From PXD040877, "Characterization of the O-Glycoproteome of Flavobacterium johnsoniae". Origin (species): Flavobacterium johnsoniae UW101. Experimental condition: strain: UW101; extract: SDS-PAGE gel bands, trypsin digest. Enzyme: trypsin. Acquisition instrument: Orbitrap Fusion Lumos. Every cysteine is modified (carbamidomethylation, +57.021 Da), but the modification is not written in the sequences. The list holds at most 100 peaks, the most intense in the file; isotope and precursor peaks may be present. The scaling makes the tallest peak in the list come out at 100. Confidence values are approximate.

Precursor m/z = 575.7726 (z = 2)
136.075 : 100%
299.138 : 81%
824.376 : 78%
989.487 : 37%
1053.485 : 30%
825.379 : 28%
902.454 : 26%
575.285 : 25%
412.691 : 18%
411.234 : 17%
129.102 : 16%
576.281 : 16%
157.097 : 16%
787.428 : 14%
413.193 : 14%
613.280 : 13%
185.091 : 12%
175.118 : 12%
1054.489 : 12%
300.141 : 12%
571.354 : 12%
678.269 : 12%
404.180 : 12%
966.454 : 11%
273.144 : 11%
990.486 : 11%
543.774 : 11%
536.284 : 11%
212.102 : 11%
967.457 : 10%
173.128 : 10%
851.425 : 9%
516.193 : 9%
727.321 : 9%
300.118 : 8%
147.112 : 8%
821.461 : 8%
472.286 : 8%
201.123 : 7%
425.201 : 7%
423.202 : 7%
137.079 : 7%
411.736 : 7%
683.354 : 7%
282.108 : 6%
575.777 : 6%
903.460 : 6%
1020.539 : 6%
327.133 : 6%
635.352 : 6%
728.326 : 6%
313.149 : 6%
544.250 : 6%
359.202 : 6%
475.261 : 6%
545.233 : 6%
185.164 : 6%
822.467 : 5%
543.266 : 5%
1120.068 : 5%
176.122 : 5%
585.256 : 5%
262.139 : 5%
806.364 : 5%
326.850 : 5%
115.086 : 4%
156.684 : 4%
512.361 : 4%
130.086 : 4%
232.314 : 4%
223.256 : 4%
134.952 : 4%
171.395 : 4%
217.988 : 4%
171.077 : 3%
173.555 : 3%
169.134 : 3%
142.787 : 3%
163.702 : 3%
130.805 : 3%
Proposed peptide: PSDSEVLTM(ox)R - 0.99
Modified residues: oxidation on M9; Monoisotopic mass: 1149.5336 Da; Share of listed intensity explained: 31%; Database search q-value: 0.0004; Protein match: Polyribonucleotide nucleotidyltransferase (pnp, A5FJZ1); Location: 86-95; Species: Flavobacterium johnsoniae; Neutral mass: 1149.531 Da; Residues whose order the peaks leave open: S4-E5, T8-M9
Marked peaks: 157.097 a2; 175.118 y1; 185.091 b2; 282.108 b3-H2O; 300.118 b3; 359.202 y3-CH4SO; 423.202 y3; 472.286 y4-CH4SO; 516.193 b5; 536.284 y4; 543.774 precursor-CH4SO 2+; 571.354 y5-CH4SO; 575.777 precursor 2+; 635.352 y5; 787.428 y7-CH4SO; 851.425 y7; 902.454 y8-CH4SO; 903.460 y8-CH4SO isotope; 966.454 y8; 967.457 y8 isotope; 989.487 y9-CH4SO; 990.486 y9-CH4SO isotope; 1053.485 y9; 1054.489 y9 isotope